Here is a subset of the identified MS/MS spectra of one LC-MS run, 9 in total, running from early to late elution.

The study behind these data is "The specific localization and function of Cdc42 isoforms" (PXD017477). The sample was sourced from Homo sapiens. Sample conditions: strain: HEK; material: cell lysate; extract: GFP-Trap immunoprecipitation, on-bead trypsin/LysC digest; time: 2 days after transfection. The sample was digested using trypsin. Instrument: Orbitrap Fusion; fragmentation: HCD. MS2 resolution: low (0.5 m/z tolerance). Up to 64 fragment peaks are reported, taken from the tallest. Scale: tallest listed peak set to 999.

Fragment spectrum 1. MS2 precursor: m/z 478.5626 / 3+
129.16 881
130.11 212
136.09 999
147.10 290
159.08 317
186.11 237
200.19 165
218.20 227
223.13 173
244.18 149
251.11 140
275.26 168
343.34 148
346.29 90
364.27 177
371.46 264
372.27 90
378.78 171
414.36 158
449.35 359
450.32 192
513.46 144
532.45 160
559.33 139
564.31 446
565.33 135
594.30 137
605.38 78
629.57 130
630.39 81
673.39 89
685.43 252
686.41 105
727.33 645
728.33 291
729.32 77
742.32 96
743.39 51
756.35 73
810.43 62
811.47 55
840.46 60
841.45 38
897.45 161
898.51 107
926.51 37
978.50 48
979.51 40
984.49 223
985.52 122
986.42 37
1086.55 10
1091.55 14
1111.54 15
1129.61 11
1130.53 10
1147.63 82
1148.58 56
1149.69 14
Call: TGQYSGIYDCAKK (confidence 90%)
Protein's organism: Homo sapiens
Identified fragments: [(129.16, "y1-H2O+"), (136.09, "imm. Y"), (147.10, "y1+"), (159.08, "b2+"), (275.26, "y2+"), (346.29, "y3+"), (364.27, "y6++"), (449.35, "y4+ or y8++"), (564.31, "y5+"), (565.33, "y5+ M+1"), (594.30, "b6+"), (727.33, "y6+"), (728.33, "y6+ M+1"), (840.46, "y7+"), (841.45, "y7+ M+1"), (897.45, "y8+"), (898.51, "y8+ M+1"), (984.49, "y9+"), (1147.63, "y10+"), (1148.58, "y10+ M+1")]

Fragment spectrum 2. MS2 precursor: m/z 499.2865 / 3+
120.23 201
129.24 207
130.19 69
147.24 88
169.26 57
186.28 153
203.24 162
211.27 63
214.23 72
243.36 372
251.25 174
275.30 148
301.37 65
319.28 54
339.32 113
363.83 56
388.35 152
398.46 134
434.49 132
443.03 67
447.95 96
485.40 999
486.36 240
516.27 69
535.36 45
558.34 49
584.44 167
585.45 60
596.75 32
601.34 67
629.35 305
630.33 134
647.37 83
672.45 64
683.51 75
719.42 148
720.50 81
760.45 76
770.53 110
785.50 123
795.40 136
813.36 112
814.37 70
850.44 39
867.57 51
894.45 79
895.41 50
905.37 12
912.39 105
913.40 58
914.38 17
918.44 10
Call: LGHCFAPSVVPLKK (confidence 90%)
Protein's organism: Homo sapiens
Identified fragments: [(120.23, "imm. F"), (147.24, "y1+"), (243.36, "y4++"), (275.30, "y2+"), (363.83, "b7++"), (388.35, "y3+"), (398.46, "b8-H2O++"), (434.49, "y8++"), (447.95, "b9-H2O++"), (485.40, "y4+"), (486.36, "y4+ M+1"), (558.34, "b5+"), (584.44, "y5+"), (585.45, "y5+ M+1"), (601.34, "a6+"), (629.35, "b6+"), (630.33, "b6+ M+1"), (683.51, "y6+"), (770.53, "y7+"), (795.40, "b8-H2O+"), (813.36, "b8+"), (814.37, "b8+ M+1"), (867.57, "y8+"), (894.45, "b9-H2O+"), (895.41, "b9-H2O+ M+1"), (912.39, "b9+"), (913.40, "b9+ M+1")]

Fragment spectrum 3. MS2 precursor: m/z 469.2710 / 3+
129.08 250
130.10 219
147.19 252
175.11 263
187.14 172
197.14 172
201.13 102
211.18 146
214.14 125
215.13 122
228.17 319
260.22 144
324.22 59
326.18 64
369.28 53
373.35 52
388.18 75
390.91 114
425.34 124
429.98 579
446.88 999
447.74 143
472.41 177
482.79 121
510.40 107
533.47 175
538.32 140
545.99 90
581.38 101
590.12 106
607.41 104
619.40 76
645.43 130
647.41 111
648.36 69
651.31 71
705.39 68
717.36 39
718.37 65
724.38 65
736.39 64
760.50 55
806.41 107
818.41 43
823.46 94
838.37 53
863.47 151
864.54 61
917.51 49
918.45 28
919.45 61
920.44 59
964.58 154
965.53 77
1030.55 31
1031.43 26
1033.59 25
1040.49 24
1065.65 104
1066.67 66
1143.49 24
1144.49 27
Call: VQLTTCIHHIIK (confidence 90%)
Protein's organism: Homo sapiens
Identified fragments: [(129.08, "y1-H2O+"), (147.19, "y1+"), (187.14, "y3++"), (211.18, "b2-NH3+"), (228.17, "b2+"), (260.22, "y2+"), (373.35, "y3+"), (425.34, "b4-NH3+"), (482.79, "y8++"), (510.40, "y4+"), (533.47, "y9++"), (590.12, "y10++"), (647.41, "y5+"), (760.50, "y6+"), (863.47, "y7+"), (864.54, "y7+ M+1"), (964.58, "y8+"), (965.53, "y8+ M+1"), (1033.59, "b9+"), (1065.65, "y9+"), (1066.67, "y9+ M+1")]

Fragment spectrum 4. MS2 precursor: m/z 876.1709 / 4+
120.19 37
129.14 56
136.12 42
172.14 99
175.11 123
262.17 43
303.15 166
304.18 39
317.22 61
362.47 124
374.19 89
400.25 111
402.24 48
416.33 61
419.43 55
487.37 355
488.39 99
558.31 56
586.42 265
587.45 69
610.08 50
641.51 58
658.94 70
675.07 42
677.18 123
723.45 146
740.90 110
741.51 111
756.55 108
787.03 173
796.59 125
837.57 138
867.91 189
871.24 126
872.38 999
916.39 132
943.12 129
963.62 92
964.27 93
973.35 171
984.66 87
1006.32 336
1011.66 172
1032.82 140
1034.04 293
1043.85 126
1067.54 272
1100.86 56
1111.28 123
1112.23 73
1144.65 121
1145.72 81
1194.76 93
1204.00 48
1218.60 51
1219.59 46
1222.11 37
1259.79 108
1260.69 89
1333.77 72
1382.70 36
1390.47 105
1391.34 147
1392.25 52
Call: NGMAIIRPPGHHAQHSLMDGYCMFNHVAVAAR (confidence 90%)
Protein's organism: Homo sapiens
Identified fragments: [(120.19, "imm. F"), (136.12, "imm. Y"), (172.14, "b2+"), (175.11, "y1+"), (303.15, "b3+"), (317.22, "y3+"), (362.47, "y7++"), (374.19, "b4+"), (416.33, "y4+"), (419.43, "y8++"), (487.37, "y5+"), (488.39, "y5+ M+1"), (558.31, "y10++"), (586.42, "y6+"), (587.45, "y6+ M+1"), (610.08, "y11++"), (641.51, "b12++"), (677.18, "b13++"), (723.45, "y7+"), (740.90, "b14++"), (756.55, "b7+"), (787.03, "y21+++"), (796.59, "b22+++"), (837.57, "y8+"), (916.39, "y25+++"), (943.12, "y17++"), (984.66, "y9+"), (1011.66, "y18++"), (1032.82, "b19++"), (1043.85, "y28+++"), (1111.28, "y20++"), (1144.65, "b11+"), (1145.72, "b11+ M+1"), (1218.60, "y11+"), (1219.59, "y11+ M+1"), (1259.79, "b23++"), (1390.47, "b25++")]

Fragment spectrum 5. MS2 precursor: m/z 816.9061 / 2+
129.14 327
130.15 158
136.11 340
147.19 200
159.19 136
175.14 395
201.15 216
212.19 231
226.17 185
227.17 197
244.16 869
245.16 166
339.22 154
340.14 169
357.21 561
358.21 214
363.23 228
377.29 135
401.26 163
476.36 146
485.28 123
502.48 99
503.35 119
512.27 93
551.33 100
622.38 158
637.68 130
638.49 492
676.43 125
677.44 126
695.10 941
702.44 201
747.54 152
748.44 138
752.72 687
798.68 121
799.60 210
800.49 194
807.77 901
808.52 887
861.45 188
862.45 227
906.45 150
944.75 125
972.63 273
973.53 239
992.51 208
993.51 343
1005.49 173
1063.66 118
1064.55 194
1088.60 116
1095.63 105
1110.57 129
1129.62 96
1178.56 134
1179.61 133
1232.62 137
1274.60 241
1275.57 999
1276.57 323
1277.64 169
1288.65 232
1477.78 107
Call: EDRQVVSELAECVR (confidence 90%)
Protein's organism: Homo sapiens
Identified fragments: [(175.14, "y1+"), (227.17, "b2-H2O+"), (377.29, "y3+"), (401.26, "b3+"), (503.35, "y9++"), (512.27, "b4-NH3+"), (695.10, "y12++"), (752.72, "y13++"), (807.77, "precursor-H2O++"), (906.45, "y8+"), (1005.49, "y9+"), (1110.57, "b10-NH3+"), (1232.62, "y11+")]

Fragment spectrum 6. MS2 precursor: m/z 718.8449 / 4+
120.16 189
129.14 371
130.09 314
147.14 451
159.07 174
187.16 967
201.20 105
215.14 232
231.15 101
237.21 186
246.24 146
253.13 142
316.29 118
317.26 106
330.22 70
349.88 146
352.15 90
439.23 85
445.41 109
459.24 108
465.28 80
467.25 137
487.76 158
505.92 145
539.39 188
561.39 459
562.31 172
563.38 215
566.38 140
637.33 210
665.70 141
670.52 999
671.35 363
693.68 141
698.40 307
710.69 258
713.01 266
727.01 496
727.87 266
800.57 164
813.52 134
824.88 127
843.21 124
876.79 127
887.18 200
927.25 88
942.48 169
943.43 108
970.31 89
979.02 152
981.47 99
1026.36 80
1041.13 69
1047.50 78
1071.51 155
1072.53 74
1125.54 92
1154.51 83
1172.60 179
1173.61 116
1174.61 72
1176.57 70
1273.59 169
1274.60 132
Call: TLDHVLTHGCFDIFTTEEDHPFAVK (confidence 90%)
Protein's organism: Homo sapiens
Identified fragments: [(120.16, "imm. F"), (129.14, "y1-H2O+"), (147.14, "y1+"), (187.16, "a2+"), (215.14, "b2+"), (246.24, "y2+"), (317.26, "y3+"), (330.22, "b3+"), (349.88, "y6++"), (439.23, "a4+"), (459.24, "b8++"), (467.25, "b4+"), (487.76, "b9++"), (539.39, "b10++"), (561.39, "y5+"), (562.31, "y5+ M+1"), (566.38, "b5+"), (637.33, "y11++"), (670.52, "b12++"), (698.40, "y6+"), (727.01, "b13++"), (800.57, "b14++"), (813.52, "y7+"), (824.88, "y14++"), (942.48, "y8+"), (943.43, "y8+ M+1"), (1071.51, "y9+"), (1072.53, "y9+ M+1"), (1154.51, "y10-H2O+ or y20++"), (1172.60, "y10+"), (1173.61, "y10+ M+1"), (1273.59, "y11+"), (1274.60, "y11+ M+1")]

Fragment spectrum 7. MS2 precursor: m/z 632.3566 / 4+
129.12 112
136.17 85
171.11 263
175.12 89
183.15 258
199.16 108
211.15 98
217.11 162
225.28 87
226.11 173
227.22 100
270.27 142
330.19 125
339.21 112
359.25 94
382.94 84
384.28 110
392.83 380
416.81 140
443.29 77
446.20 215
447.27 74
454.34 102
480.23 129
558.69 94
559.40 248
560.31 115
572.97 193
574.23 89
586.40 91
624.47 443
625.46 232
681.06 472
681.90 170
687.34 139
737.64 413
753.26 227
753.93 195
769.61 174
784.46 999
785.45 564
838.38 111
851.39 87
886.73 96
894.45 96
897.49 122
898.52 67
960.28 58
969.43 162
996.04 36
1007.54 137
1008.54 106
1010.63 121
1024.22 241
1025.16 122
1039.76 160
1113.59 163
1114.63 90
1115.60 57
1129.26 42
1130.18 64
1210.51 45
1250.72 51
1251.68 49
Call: LGVPLGAFHASLLHCLLPQLSSPR (confidence 90%)
Protein's organism: Homo sapiens
Identified fragments: [(171.11, "b2+"), (175.12, "y1+"), (270.27, "b3+"), (339.21, "a4+"), (359.25, "y3+"), (392.83, "y7++"), (446.20, "y4+"), (447.27, "y4+ M+1"), (480.23, "b5+"), (559.40, "y5+"), (560.31, "y5+ M+1"), (687.34, "y6+"), (753.26, "y21+++"), (784.46, "y7+"), (785.45, "y7+ M+1"), (886.73, "y16++"), (897.49, "y8+"), (898.52, "y8+ M+1"), (960.28, "y17++"), (996.04, "y18++"), (1010.63, "y9+"), (1024.22, "y19++"), (1113.59, "y10+"), (1114.63, "y10+ M+1"), (1129.26, "y21++"), (1250.72, "y11+"), (1251.68, "y11+ M+1")]

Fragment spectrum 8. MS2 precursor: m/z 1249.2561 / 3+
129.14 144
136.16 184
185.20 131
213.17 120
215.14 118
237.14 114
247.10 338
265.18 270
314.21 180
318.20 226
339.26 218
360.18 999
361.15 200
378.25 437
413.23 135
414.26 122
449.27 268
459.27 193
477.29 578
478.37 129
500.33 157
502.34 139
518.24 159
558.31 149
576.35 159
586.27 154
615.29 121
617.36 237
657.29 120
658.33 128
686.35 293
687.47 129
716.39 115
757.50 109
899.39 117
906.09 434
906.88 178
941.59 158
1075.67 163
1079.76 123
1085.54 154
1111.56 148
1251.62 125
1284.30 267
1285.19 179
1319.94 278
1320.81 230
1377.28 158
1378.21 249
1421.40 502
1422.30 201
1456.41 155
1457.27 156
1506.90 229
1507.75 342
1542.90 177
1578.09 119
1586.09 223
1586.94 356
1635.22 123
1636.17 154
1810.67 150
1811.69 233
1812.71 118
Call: YTIVVSATASDAAPLQYLAPYSGCSMGEYFRDNGK (confidence 90%)
Protein's organism: Homo sapiens
Identified fragments: [(129.14, "y1-H2O+"), (136.16, "imm. Y"), (237.14, "a2+"), (247.10, "b2-H2O+"), (265.18, "b2+"), (318.20, "y3+"), (360.18, "b3-H2O+"), (361.15, "b3-H2O+ M+1"), (378.25, "b3+"), (449.27, "a4+"), (459.27, "b4-H2O+"), (477.29, "b4+"), (478.37, "b4+ M+1"), (558.31, "b5-H2O+"), (576.35, "b5+"), (716.39, "b7-H2O+"), (899.39, "y7+"), (906.09, "y16++"), (941.59, "y17++"), (1079.76, "y19++"), (1085.54, "y9+"), (1284.30, "y23++"), (1319.94, "y24++"), (1377.28, "y25++"), (1456.41, "y27++"), (1506.90, "y28++"), (1586.09, "y30++"), (1635.22, "y31++"), (1810.67, "y16+")]

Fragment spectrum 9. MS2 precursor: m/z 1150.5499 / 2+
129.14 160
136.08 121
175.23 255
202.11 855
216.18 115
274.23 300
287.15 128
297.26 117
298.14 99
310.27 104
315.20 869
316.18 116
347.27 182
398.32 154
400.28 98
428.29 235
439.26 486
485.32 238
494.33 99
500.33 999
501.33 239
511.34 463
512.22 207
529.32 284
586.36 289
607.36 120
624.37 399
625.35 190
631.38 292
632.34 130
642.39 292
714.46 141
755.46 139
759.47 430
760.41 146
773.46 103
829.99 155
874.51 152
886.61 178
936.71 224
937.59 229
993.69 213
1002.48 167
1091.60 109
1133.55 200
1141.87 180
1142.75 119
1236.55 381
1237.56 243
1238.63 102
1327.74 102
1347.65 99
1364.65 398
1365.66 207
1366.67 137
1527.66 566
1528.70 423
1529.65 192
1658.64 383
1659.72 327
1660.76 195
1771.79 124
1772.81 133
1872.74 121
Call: SNILTLMYQCMQDKMPEVR (confidence 90%)
Protein's organism: Homo sapiens
Identified fragments: [(136.08, "imm. Y"), (175.23, "y1+"), (202.11, "b2+"), (274.23, "y2+"), (287.15, "a3+"), (297.26, "b3-H2O+"), (315.20, "b3+"), (400.28, "a4+"), (428.29, "b4+"), (500.33, "y4+"), (511.34, "b5-H2O+"), (529.32, "b5+"), (624.37, "b6-H2O+"), (631.38, "y5+"), (632.34, "y5+ M+1"), (642.39, "b6+"), (755.46, "b7-H2O+"), (759.47, "y6+"), (760.41, "y6+ M+1"), (773.46, "b7+"), (829.99, "y13++"), (874.51, "y7+"), (886.61, "y14++"), (993.69, "y16++"), (1002.48, "y8+"), (1133.55, "y9+"), (1141.87, "precursor-H2O++"), (1236.55, "y10+"), (1237.56, "y10+ M+1"), (1347.65, "y11-NH3+"), (1364.65, "y11+"), (1365.66, "y11+ M+1"), (1527.66, "y12+"), (1528.70, "y12+ M+1"), (1658.64, "y13+"), (1659.72, "y13+ M+1"), (1771.79, "y14+"), (1772.81, "y14+ M+1"), (1872.74, "y15+")]